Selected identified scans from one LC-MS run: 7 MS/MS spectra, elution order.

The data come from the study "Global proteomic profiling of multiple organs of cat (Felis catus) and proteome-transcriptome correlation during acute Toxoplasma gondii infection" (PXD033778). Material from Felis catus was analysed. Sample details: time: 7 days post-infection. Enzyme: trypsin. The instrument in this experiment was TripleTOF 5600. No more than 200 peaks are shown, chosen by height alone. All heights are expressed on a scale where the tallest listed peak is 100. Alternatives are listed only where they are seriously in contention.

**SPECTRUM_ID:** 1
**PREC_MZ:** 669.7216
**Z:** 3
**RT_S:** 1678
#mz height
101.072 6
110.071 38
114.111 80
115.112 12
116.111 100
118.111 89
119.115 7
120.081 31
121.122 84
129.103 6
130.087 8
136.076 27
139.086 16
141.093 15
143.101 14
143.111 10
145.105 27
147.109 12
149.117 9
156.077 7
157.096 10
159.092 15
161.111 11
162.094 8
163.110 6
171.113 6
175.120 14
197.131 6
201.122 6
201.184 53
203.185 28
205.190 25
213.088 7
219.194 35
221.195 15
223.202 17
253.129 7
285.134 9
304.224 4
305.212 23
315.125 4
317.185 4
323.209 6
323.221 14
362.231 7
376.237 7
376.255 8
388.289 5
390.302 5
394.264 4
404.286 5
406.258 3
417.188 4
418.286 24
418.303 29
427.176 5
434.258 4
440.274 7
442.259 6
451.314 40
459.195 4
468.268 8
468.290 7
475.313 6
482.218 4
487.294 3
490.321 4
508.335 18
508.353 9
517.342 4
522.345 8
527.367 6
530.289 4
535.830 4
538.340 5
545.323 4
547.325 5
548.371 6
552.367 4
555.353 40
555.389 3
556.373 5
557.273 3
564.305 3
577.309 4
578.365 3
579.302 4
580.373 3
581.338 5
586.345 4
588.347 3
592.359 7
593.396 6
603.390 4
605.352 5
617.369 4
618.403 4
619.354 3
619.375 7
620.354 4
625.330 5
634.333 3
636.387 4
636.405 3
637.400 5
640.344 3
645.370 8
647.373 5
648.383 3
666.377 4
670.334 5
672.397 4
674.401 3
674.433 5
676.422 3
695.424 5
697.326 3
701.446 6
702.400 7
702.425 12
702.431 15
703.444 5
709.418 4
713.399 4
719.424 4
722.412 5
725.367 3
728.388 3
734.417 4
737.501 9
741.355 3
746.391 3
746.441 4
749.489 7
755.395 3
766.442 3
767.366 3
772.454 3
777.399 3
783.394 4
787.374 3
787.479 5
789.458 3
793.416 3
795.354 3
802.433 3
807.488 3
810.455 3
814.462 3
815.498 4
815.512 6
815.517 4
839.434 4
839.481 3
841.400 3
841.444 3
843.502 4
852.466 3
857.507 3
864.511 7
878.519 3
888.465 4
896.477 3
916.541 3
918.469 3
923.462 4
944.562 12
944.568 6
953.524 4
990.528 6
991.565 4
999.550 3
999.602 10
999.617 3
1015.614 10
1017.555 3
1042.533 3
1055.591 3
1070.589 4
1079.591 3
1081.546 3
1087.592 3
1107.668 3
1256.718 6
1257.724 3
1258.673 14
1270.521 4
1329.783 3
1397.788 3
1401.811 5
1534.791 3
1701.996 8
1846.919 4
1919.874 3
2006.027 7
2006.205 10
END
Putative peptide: (+304.21)-IHFIEAQDLQGK(+304.21)
Probability correct: 0.99
Modified residues: an iTRAQ 8-plex tag on the N-terminus and an iTRAQ 8-plex tag on K12
Calculated mass: 2006.1410 Da
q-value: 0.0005
Protein's organism: Felis catus
Annotated peaks: 451.314 is y1; 508.335 is y2; 636.405 is y3; 749.489 is y4; 864.511 is y5; 418.303 is b1; 555.353 is b2; 702.425 is b3; 815.512 is b4; 944.562 is b5; 1258.673 is b8; 619.375 is y3-17; 390.302 is a1; 527.367 is a2; 674.433 is a3; 101.072 is immonium Q; 110.071 is immonium H; 305.212 is tag ion; 114.111 is tag reporter; 115.112 is tag reporter; 116.111 is tag reporter; 118.111 is tag reporter; 119.115 is tag reporter; 121.122 is tag reporter

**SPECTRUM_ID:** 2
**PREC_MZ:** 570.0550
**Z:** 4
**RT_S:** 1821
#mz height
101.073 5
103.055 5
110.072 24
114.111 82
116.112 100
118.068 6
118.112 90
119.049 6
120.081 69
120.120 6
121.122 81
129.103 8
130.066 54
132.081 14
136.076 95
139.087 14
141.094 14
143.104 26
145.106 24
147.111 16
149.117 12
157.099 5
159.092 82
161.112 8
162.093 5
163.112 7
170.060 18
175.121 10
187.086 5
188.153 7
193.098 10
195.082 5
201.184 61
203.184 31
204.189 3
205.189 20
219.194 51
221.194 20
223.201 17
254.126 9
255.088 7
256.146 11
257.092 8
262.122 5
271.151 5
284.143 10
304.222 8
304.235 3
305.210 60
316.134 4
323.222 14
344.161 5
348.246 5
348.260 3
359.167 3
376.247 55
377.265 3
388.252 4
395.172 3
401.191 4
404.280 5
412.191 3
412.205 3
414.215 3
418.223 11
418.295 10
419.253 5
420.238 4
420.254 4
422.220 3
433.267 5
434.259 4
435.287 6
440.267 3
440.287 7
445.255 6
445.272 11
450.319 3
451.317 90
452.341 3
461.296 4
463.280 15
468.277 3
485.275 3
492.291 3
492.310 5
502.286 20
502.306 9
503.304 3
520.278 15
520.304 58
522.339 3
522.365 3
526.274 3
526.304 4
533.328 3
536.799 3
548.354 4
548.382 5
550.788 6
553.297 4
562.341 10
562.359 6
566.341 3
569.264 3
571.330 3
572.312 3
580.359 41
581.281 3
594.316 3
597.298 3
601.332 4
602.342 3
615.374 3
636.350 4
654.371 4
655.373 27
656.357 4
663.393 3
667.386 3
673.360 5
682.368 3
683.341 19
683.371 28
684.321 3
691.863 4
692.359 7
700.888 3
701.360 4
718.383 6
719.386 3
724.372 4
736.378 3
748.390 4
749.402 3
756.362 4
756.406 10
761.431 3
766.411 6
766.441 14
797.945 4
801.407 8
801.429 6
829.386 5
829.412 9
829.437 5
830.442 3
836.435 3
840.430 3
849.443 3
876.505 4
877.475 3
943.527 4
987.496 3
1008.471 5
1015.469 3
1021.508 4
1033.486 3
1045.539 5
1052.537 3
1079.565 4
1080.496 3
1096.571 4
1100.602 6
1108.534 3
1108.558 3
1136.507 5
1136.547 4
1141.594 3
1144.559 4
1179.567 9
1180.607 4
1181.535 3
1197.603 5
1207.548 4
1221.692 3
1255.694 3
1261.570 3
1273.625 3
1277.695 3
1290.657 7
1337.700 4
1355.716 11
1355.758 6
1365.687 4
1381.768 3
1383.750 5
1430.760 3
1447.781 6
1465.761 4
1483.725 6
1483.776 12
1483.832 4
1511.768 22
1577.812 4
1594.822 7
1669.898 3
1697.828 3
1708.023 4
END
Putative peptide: (+304.21)-ASGYFNRPWQWEK(+304.21)
Probability correct: 0.99
Modified residues: an iTRAQ 8-plex tag on the N-terminus and an iTRAQ 8-plex tag on K13
Calculated mass: 2276.1952 Da
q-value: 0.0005
Protein's organism: Felis catus
Annotated peaks: 451.317 is y1; 580.359 is y2; 766.441 is y3; 445.255 is y7^3; 1447.781 is y8; 1594.822 is y9; 376.247 is b1; 463.280 is b2; 520.304 is b3; 683.371 is b4; 550.788 is b7^2; 692.359 is b9^2; 1511.768 is b10; 1697.828 is b11; 562.359 is y2-18; 877.475 is y4-17; 1430.760 is y8-17; 1577.812 is y9-17; 445.272 is b2-18; 502.286 is b3-18; 1180.607 is b8-17; 1365.687 is b9-18; 683.341 is b9-18^2; 840.430 is b11-18^2; 348.260 is a1; 435.287 is a2; 492.310 is a3; 655.373 is a4; 1483.776 is a10; 581.281 is internal-YFNR; 136.076 is immonium Y; 159.092 is immonium W; 305.210 is tag ion; 114.111 is tag reporter; 116.112 is tag reporter; 118.112 is tag reporter; 120.120 is tag reporter; 121.122 is tag reporter

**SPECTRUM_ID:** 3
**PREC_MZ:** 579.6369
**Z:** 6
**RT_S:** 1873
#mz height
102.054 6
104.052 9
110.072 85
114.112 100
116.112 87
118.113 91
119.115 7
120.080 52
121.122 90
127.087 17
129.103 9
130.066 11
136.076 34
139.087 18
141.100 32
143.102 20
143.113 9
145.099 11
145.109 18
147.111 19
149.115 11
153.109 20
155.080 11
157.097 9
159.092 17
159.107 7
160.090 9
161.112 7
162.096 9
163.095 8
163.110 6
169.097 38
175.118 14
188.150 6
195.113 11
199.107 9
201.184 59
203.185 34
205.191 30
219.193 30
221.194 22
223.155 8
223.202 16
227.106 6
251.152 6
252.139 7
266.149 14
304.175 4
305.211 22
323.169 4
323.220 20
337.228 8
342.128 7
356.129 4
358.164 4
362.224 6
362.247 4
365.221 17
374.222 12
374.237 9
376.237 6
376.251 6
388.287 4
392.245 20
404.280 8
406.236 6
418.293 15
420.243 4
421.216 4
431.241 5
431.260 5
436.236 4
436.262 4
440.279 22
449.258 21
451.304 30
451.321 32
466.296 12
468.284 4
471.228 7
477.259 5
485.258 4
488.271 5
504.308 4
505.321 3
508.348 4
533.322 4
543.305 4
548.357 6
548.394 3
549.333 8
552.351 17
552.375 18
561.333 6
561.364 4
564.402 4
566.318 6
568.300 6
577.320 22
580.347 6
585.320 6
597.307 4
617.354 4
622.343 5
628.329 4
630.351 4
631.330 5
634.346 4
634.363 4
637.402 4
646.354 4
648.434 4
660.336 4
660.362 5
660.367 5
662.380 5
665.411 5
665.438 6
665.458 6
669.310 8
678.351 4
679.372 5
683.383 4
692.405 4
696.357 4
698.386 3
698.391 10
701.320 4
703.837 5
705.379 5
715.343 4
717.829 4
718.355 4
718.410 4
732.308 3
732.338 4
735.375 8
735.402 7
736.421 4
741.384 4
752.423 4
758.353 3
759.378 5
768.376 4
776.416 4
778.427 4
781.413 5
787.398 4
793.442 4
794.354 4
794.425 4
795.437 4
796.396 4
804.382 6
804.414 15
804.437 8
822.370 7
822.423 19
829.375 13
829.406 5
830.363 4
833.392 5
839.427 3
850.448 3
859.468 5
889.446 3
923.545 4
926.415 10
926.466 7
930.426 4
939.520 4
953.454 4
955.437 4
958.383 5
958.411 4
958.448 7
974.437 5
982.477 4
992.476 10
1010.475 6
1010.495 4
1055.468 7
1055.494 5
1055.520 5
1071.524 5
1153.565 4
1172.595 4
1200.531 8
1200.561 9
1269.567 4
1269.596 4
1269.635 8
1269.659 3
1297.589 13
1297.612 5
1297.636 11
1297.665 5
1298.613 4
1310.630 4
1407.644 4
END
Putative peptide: (+304.21)-SGQTGSMGPPAVPPSFRPEDELEHLTK(+304.21)
Probability correct: 0.90
Modified residues: an iTRAQ 8-plex tag on the N-terminus and an iTRAQ 8-plex tag on K27
Calculated mass: 3471.7918 Da
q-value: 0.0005
Protein's organism: Felis catus
Annotated peaks: 451.321 is y1; 552.375 is y2; 665.458 is y3; 392.245 is b1; 449.258 is b2; 577.320 is b3; 735.402 is b5; 822.423 is b6; 953.454 is b7; 1010.475 is b8; 648.434 is y3-17; 431.260 is b2-18; 660.362 is b4-18; 718.355 is b5-17; 804.414 is b6-18; 992.476 is b8-18; 549.333 is a3; 266.149 is internal-PPA; 342.128 is internal-PED; 358.164 is internal-DEL; 365.221 is internal-PPAV; 102.054 is immonium E; 104.052 is immonium M; 110.072 is immonium H; 305.211 is tag ion; 114.112 is tag reporter; 116.112 is tag reporter; 118.113 is tag reporter; 119.115 is tag reporter; 121.122 is tag reporter

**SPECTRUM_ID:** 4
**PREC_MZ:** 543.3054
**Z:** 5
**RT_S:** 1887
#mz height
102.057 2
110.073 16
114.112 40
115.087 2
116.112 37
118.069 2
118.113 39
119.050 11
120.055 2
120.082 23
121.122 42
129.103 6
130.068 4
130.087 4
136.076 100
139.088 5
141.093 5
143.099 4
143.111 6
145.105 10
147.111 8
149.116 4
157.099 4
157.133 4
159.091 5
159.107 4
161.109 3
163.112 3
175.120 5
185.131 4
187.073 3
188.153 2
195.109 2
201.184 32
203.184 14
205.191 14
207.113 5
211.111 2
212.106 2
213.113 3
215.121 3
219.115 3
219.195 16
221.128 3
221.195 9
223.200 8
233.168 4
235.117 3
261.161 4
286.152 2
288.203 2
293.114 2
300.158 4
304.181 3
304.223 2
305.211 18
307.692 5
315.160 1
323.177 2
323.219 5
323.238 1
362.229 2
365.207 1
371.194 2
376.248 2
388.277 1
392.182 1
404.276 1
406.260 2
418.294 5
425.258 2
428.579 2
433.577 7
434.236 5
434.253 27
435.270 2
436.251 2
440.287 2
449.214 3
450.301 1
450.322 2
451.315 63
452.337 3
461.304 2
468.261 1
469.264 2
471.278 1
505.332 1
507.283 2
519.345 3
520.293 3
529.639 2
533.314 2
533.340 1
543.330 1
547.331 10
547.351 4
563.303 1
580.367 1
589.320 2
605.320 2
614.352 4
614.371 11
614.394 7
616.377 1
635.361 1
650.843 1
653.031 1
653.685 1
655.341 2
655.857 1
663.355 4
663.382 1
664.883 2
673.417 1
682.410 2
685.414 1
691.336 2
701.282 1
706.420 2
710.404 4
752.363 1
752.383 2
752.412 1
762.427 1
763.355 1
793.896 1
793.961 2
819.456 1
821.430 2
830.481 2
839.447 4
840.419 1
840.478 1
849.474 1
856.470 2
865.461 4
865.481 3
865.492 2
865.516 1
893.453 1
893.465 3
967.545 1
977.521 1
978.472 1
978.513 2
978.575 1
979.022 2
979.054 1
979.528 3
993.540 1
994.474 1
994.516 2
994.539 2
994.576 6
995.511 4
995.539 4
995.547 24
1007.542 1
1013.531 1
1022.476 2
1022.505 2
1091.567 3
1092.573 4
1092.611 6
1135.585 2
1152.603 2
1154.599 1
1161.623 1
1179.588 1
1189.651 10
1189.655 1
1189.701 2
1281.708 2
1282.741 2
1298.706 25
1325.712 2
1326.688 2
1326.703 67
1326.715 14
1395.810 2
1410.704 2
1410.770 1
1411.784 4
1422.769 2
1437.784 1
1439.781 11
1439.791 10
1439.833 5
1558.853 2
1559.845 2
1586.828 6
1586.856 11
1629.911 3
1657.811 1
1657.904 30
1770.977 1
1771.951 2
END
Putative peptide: (+304.21)-ELYERPPHLFAIADAAYK(+304.21)
Probability correct: 0.99
Modified residues: an iTRAQ 8-plex tag on the N-terminus and an iTRAQ 8-plex tag on K18
Calculated mass: 2711.4896 Da
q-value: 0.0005
Protein's organism: Felis catus
Annotated peaks: 451.315 is y1; 614.371 is y2; 307.692 is y2^2; 685.414 is y3; 436.251 is y5^2; 762.427 is y11^2; 434.253 is b1; 547.331 is b2; 710.404 is b3; 839.447 is b4; 995.547 is b5; 1092.611 is b6; 1189.651 is b7; 1326.715 is b8; 1439.791 is b9; 1586.856 is b10; 1657.904 is b11; 1770.977 is b12; 653.031 is b14^3; 993.540 is y15-17^2; 821.430 is b4-18; 977.521 is b5-18; 978.513 is b5-17; 655.341 is b8-17^2; 1422.769 is b9-17; 406.260 is a1; 519.345 is a2; 682.410 is a3; 967.545 is a5; 1298.706 is a8; 1629.911 is a11; 187.073 is internal-AD; 235.117 is internal-PH; 261.161 is internal-LF; 286.152 is internal-ER; 293.114 is internal-YE; 371.194 is internal-AIAD; 449.214 is internal-YER; 110.073 is immonium H; 136.076 is immonium Y; 305.211 is tag ion; 114.112 is tag reporter; 116.112 is tag reporter; 118.113 is tag reporter; 121.122 is tag reporter

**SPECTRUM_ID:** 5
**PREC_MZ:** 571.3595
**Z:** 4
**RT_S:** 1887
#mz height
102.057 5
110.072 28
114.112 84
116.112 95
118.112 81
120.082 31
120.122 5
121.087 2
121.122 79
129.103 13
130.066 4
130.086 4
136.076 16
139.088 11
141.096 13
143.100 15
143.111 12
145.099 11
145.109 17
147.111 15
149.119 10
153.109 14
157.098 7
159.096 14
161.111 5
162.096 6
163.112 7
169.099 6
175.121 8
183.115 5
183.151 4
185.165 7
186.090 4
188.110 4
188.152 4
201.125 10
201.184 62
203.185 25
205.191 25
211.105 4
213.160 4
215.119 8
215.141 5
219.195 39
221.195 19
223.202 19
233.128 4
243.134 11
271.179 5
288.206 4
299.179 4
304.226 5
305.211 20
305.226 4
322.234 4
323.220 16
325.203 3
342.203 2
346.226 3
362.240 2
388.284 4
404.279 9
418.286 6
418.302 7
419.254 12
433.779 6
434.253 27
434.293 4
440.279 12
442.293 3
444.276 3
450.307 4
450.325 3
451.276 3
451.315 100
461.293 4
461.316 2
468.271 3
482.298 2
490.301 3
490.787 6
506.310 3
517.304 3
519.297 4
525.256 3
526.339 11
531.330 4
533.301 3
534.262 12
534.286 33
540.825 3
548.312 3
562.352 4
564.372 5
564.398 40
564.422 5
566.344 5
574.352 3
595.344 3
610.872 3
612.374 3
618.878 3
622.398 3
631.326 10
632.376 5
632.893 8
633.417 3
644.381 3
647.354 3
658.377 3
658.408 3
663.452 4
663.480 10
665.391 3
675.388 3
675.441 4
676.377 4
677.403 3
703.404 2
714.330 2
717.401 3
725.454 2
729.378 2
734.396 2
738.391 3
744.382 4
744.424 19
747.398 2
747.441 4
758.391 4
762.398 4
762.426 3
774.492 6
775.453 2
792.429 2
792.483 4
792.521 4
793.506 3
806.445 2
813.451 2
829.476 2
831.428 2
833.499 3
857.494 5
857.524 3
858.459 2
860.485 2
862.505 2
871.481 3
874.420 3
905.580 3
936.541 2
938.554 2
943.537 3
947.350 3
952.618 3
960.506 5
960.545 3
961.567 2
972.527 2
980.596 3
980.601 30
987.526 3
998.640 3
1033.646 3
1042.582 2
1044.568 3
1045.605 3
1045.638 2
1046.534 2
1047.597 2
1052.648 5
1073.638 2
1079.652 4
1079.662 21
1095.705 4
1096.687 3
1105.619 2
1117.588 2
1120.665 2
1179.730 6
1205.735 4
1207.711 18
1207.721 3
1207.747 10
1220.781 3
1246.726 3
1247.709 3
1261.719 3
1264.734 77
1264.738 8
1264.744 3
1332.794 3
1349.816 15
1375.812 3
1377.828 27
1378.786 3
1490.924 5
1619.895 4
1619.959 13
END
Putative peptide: (+304.21)-EK(+304.21)NVQGIIEVLK(+304.21)
Probability correct: 0.99
Modified residues: an iTRAQ 8-plex tag on the N-terminus, an iTRAQ 8-plex tag on K2 and an iTRAQ 8-plex tag on K12
Calculated mass: 2281.4137 Da
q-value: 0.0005
Protein's organism: Felis catus
Annotated peaks: 451.315 is y1; 564.398 is y2; 663.480 is y3; 792.521 is y4; 905.580 is y5; 434.253 is b1; 433.779 is b2^2; 980.601 is b3; 1079.662 is b4; 1207.711 is b5; 1264.738 is b6; 1377.828 is b7; 1490.924 is b8; 1619.959 is b9; 434.293 is y1-17; 774.492 is y4-18; 531.330 is b4-18^2; 1246.726 is b6-18; 1247.709 is b6-17; 952.618 is a3; 1179.730 is a5; 342.203 is internal-IEV; 305.211 is tag ion; 114.112 is tag reporter; 116.112 is tag reporter; 118.112 is tag reporter; 120.122 is tag reporter; 121.122 is tag reporter

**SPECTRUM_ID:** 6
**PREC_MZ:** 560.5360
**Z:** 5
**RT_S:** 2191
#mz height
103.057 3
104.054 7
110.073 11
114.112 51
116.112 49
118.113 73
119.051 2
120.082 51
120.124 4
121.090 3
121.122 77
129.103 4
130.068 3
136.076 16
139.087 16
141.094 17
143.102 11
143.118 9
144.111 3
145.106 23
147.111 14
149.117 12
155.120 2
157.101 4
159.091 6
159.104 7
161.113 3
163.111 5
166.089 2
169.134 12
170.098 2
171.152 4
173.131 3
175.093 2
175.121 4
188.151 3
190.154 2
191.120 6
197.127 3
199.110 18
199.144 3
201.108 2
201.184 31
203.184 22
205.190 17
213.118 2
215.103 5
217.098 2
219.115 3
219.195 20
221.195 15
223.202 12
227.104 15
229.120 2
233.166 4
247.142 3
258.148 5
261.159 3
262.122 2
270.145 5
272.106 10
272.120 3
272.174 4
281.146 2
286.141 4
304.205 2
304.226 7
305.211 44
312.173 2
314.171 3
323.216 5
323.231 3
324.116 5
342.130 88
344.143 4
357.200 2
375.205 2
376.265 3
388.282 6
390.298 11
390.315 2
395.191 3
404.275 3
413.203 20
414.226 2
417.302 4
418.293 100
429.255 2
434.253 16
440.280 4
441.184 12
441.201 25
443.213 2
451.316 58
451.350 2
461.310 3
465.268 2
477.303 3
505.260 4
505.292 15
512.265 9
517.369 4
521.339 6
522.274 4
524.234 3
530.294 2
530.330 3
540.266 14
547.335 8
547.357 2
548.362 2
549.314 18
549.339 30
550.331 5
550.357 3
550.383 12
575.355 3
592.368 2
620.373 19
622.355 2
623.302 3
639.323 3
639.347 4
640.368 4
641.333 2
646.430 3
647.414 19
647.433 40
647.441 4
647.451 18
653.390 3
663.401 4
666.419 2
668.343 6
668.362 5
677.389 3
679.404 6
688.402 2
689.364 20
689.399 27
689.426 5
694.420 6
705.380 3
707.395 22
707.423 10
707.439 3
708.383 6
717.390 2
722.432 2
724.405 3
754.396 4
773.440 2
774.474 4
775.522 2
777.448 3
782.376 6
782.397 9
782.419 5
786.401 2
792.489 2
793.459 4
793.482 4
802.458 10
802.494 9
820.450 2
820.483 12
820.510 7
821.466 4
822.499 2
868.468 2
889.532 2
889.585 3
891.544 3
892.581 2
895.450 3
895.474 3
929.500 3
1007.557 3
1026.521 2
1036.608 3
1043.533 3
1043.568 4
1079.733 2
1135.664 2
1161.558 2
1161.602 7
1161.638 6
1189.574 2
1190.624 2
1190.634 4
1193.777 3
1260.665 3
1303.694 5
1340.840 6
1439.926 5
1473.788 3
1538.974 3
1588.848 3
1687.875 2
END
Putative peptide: (+304.21)-IMASLPEDVVVFNK(+304.21)PVK(+304.21)
Probability correct: 0.99
Modified residues: an iTRAQ 8-plex tag on the N-terminus, an iTRAQ 8-plex tag on K14 and an iTRAQ 8-plex tag on K17
Calculated mass: 2797.6544 Da
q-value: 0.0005
Protein's organism: Felis catus
Annotated peaks: 451.316 is y1; 550.383 is y2; 647.441 is y3; 1079.733 is y4; 1193.777 is y5; 1340.840 is y6; 1439.926 is y7; 1538.974 is y8; 418.293 is b1; 549.339 is b2; 620.373 is b3; 707.395 is b4; 820.483 is b5; 1161.602 is b8; 1260.665 is b9; 689.399 is b4-18; 802.458 is b5-18; 390.298 is a1; 521.339 is a2; 592.368 is a3; 679.404 is a4; 792.489 is a5; 314.171 is internal-DVV; 344.143 is internal-EDV; 443.213 is internal-EDVV; 540.266 is internal-PEDVV; 793.482 is internal-VFNK(+304.21); 104.054 is immonium M; 305.211 is tag ion; 114.112 is tag reporter; 116.112 is tag reporter; 118.113 is tag reporter; 121.122 is tag reporter

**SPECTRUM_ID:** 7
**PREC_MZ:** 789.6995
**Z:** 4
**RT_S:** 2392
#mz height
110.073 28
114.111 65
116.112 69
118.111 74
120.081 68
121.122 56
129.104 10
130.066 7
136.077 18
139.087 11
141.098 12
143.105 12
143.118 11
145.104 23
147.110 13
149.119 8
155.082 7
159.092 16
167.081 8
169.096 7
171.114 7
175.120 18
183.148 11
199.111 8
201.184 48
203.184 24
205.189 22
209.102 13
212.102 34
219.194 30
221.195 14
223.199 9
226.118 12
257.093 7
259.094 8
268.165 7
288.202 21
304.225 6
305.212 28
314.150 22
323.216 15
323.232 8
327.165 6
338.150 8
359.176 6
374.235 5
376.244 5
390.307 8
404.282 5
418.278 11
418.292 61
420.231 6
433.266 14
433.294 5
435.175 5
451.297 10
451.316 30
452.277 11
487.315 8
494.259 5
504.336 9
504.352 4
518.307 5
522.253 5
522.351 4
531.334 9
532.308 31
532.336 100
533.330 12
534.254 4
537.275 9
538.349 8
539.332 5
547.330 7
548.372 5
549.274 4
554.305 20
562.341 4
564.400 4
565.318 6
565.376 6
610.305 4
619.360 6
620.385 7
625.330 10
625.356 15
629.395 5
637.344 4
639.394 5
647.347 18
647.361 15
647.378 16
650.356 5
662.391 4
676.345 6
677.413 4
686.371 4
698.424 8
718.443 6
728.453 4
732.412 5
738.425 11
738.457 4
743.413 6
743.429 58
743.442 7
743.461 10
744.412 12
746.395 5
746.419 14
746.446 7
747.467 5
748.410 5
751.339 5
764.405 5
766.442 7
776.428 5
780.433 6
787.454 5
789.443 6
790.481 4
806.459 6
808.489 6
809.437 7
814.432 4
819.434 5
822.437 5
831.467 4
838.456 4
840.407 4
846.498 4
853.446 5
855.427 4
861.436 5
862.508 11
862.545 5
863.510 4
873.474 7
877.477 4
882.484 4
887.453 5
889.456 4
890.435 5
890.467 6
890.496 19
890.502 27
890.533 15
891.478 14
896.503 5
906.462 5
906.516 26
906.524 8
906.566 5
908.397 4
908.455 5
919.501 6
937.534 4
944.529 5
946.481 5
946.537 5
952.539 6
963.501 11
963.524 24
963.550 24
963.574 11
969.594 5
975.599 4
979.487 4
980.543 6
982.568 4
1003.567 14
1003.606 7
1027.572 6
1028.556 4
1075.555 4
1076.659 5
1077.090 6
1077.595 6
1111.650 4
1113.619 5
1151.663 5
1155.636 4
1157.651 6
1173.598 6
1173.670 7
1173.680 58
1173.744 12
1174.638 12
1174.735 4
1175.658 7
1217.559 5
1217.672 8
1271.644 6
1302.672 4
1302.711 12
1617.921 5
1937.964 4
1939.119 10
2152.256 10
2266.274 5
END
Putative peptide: (+304.21)-LNPNFLVDFGK(+304.21)EPLGPALAHELR
Probability correct: 0.99
Modified residues: an iTRAQ 8-plex tag on the N-terminus and an iTRAQ 8-plex tag on K11
Calculated mass: 3154.7753 Da
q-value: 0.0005
Protein's organism: Felis catus
Annotated peaks: 175.120 is y1; 288.202 is y2; 554.305 is y4; 625.330 is y5; 738.425 is y6; 906.516 is y8; 963.550 is y9; 1173.670 is y11; 1302.711 is y12; 896.503 is y14^2; 1939.119 is y15; 1027.572 is y16^2; 1077.090 is y17^2; 2266.274 is y18; 418.292 is b1; 532.336 is b2; 629.395 is b3; 743.442 is b4; 890.502 is b5; 1003.606 is b6; 1217.672 is b8; 537.275 is y4-17; 873.474 is b5-17; 390.307 is a1; 504.336 is a2; 862.508 is a5; 226.118 is internal-GPA; 268.165 is internal-PLG; 766.442 is internal-FGK(+304.21)E; 110.073 is immonium H; 305.212 is tag ion; 114.111 is tag reporter; 116.112 is tag reporter; 118.111 is tag reporter; 121.122 is tag reporter; 863.510 is a5 M+1; 1077.595 is y17^2 M+1